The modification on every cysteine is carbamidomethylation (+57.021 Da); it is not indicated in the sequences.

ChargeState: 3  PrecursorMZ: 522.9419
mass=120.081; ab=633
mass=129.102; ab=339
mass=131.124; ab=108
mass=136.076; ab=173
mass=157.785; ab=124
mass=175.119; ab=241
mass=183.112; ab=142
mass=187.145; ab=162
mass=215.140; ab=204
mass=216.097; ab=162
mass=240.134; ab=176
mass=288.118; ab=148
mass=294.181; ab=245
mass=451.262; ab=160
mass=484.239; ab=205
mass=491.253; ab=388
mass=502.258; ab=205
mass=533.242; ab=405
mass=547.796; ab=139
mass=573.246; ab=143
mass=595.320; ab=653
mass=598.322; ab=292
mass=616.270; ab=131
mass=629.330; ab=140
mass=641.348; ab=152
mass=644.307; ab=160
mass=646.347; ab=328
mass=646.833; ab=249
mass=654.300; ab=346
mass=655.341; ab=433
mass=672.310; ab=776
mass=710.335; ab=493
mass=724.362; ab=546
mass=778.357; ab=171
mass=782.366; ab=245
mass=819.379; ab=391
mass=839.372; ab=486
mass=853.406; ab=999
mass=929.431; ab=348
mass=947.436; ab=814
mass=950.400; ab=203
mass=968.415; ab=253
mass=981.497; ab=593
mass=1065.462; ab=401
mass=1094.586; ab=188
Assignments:
- 136.076: immonium Y
- 175.119: y(1)
- 240.134: b(3)-H2O
- 451.262: y(3)
- 491.253: y(8)(2+)
- 547.796: y(9)(2+)
- 595.320: y(5)
- 598.322: y(10)(2+)
- 646.833: y(11)-NH3(2+)
- 655.341: y(11)(2+)
- 724.362: y(6)
- 853.406: y(7)
- 981.497: y(8)
- 1094.586: y(9)
Best candidate: GSLNTLKEEGSLYR
Probability correct: 99%
Close rivals: none found
Elemental formula: C67H111N19O24 | Share of listed intensity explained: 37% | Bond coverage: 9 of 13 | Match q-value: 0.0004 | Source protein: Protein misato homolog 1 (Msto1, A6J6B0) | Position in protein: 74-87
Probable second peptide in the scan: ADTLTPEECQQFK (3+, m/z 522.91): b(3) 288.118, y(2) 294.181, y(6) 839.372, y(7) 968.415, y(8) 1065.462

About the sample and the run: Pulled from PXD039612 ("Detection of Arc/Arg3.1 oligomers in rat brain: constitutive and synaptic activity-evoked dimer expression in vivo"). The sample is from Rattus norvegicus. The study asks whether Arc/Arg3.1 forms oligomers in mammalian brain, using in situ crosslinking, Arc immunoprecipitation and SDS-PAGE. Gel bands matching Arc monomer, dimer or oligomer sizes were excised and analysed by LC-MS/MS to confirm Arc in them. Dentate gyrus tissue after LTP induction in rats was compared with contralateral control tissue by immunoblotting. Proteins were subjected to digestion with trypsin. Note that the data were acquired on Orbitrap Exploris 480 with HCD fragmentation.